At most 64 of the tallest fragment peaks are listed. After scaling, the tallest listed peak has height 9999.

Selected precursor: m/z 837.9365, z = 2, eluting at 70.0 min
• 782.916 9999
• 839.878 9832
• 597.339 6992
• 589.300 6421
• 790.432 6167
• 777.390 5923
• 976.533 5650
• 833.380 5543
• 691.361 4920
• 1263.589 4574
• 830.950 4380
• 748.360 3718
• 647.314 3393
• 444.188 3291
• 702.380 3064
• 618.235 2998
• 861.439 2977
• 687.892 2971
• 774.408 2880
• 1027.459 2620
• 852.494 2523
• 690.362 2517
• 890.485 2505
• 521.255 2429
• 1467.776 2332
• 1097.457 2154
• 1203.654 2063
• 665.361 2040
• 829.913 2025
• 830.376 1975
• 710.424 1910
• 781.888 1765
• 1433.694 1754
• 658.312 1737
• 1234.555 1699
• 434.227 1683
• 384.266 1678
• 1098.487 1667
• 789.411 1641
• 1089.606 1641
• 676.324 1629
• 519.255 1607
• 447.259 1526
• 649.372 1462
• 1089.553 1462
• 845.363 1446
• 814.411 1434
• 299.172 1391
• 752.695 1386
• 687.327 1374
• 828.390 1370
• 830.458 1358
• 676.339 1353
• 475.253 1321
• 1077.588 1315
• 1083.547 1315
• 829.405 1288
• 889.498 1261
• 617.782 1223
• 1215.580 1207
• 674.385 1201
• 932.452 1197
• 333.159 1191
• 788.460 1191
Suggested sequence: LQGIC[+71.0371]DLLTQTENR (prob. 90%)
PTMs: propionamide on C5; Chemical formula: C69H119N21O25S; Precursor mass error: +10.6 ppm; Matched intensity: 15%; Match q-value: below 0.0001; Source protein: Dystonin (DST, Q03001); Protein positions: 3649-3662; Species: Homo sapiens; Observed mass: 1673.858 Da
Peak labels:
• 782.916 9999 n/a
• 839.878 9832 n/a
• 597.339 6992 n/a
• 589.300 6421 n/a
• 790.432 6167 n/a
• 777.390 5923 n/a
• 976.533 5650 n/a
• 833.380 5543 n/a
• 691.361 4920 n/a
• 1263.589 4574 y10
• 830.950 4380 n/a
• 748.360 3718 y6
• 647.314 3393 y5
• 444.188 3291 n/a
• 702.380 3064 n/a
• 618.235 2998 n/a
• 861.439 2977 y7
• 687.892 2971 n/a
• 774.408 2880 n/a
• 1027.459 2620 n/a
• 852.494 2523 n/a
• 690.362 2517 n/a
• 890.485 2505 n/a
• 521.255 2429 n/a
• 1467.776 2332 n/a
• 1097.457 2154 n/a
• 1203.654 2063 n/a
• 665.361 2040 n/a
• 829.913 2025 precursor-NH3^2+i
• 830.376 1975 n/a
• 710.424 1910 n/a
• 781.888 1765 n/a
• 1433.694 1754 y12
• 658.312 1737 n/a
• 1234.555 1699 n/a
• 434.227 1683 n/a
• 384.266 1678 n/a
• 1098.487 1667 n/a
• 789.411 1641 n/a
• 1089.606 1641 n/a
• 676.324 1629 n/a
• 519.255 1607 y4
• 447.259 1526 n/a
• 649.372 1462 n/a
• 1089.553 1462 y9
• 845.363 1446 n/a
• 814.411 1434 b7
• 299.172 1391 b3
• 752.695 1386 n/a
• 687.327 1374 n/a
• 828.390 1370 n/a
• 830.458 1358 n/a
• 676.339 1353 n/a
• 475.253 1321 n/a
• 1077.588 1315 n/a
• 1083.547 1315 n/a
• 829.405 1288 precursor-NH3^2
• 889.498 1261 n/a
• 617.782 1223 n/a
• 1215.580 1207 n/a
• 674.385 1201 n/a
• 932.452 1197 n/a
• 333.159 1191 n/a
• 788.460 1191 n/a

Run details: Species sampled: Homo sapiens. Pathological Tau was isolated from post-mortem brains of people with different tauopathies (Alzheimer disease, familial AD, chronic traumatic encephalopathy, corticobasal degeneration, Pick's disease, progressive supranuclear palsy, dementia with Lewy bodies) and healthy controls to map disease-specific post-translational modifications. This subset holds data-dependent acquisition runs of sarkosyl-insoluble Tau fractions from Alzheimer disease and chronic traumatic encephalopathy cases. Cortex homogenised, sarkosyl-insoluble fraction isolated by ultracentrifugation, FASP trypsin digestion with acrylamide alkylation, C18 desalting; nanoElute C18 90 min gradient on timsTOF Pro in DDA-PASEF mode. Experimental condition: material: cerebral cortex; clinical group: Alzheimer disease; extract: sarkosyl-insoluble fraction. Digestion: trypsin. The peptides were measured on timsTOF Pro.